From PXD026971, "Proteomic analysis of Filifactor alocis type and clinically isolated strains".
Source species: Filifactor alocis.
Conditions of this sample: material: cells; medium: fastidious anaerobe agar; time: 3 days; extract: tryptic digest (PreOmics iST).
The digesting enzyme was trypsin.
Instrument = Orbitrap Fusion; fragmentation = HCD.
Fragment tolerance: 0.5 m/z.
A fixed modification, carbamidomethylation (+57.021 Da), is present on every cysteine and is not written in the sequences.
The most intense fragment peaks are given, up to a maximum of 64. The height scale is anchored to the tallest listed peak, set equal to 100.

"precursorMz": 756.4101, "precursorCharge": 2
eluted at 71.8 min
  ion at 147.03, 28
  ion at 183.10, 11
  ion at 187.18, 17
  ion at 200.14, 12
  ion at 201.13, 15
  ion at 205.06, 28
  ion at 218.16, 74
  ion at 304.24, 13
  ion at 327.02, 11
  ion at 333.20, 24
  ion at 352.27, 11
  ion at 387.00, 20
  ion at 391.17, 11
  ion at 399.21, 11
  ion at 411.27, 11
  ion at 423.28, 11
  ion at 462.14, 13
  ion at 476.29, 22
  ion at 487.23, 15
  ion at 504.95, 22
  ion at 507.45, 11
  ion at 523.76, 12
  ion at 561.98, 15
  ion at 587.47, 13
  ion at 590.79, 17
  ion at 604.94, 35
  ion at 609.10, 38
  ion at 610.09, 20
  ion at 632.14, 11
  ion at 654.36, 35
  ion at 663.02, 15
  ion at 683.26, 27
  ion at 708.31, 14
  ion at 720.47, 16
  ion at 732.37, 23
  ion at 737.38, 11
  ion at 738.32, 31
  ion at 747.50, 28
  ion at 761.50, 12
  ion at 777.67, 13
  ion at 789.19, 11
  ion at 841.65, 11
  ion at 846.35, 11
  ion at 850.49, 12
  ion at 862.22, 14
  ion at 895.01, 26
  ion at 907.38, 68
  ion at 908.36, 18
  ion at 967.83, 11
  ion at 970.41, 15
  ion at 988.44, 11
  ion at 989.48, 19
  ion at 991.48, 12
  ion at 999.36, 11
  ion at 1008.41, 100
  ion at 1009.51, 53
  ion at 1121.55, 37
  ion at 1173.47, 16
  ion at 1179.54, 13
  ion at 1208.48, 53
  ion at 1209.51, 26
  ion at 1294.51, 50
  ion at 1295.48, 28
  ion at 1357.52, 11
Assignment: FGVSLTGLKFEDAK
P(correct): 99%
Mods: none
Formula: C70H110N16O21
Mass error: +1.7 ppm
Matched intensity: 64%
Order not shown by the fragments: F1-G2
Annotated peaks: 147.03 -> y1 | 200.14 -> y2-H2O | 205.06 -> b2 | 218.16 -> y2 | 304.24 -> b3 | 333.20 -> y3 | 391.17 -> b4 | 462.14 -> y4 | 476.29 -> a5 | 504.95 -> y9 2+ | 604.94 -> y11 2+ | 609.10 -> y5 | 610.09 -> y5 M+1 | 654.36 -> y12 2+ | 683.26 -> b13 2+ or y13 2+ | 737.38 -> y6 | 747.50 -> parent-H2O 2+ | 850.49 -> y7 | 907.38 -> y8 | 908.36 -> y8 M+1 | 991.48 -> y9-NH3 | 1008.41 -> y9 | 1009.51 -> y9 M+1 | 1121.55 -> y10 | 1179.54 -> b11 | 1208.48 -> y11 | 1209.51 -> y11 M+1 | 1294.51 -> b12 | 1295.48 -> b12 M+1